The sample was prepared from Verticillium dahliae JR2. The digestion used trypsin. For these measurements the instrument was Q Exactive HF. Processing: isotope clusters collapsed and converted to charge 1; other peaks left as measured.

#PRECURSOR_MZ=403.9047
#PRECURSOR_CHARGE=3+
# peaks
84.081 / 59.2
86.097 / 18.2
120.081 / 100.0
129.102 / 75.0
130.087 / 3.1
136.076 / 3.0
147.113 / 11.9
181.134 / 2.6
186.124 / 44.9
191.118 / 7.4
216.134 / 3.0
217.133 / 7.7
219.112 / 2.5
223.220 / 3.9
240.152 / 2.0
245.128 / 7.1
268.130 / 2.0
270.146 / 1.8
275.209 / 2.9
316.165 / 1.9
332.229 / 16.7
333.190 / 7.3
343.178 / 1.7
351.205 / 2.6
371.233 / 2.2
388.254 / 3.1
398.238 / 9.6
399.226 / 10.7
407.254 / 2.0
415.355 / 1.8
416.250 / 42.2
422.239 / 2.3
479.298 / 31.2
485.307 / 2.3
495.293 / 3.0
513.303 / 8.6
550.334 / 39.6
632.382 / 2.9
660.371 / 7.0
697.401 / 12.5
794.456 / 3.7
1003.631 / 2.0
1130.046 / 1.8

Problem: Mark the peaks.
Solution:
mz,ion
84.081,imm. K-NH3
86.097,imm. L/I
120.081,imm. F
129.102,y1-H2O
130.087,y1-NH3
147.113,y1
186.124,int. GK
191.118,int. FA-CO
216.134,b2
217.133,int. PF-CO
219.112,int. FA
240.152,y4^2+
245.128,int. PF
275.209,y2
316.165,int. PFA
332.229,y3
333.190,int. FGK
388.254,a4
398.238,b4-H2O
399.226,b4-NH3
416.250,b4
479.298,y4
485.307,a5
495.293,b5-H2O
513.303,b5
550.334,y5
660.371,b6
697.401,y6
794.456,y7

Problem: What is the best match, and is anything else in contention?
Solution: {"KSSLPFAFGKK": "99%"}

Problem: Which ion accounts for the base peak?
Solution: The signal at m/z 120.081 corresponds to imm. F, namely the immonium ion of phenylalanine.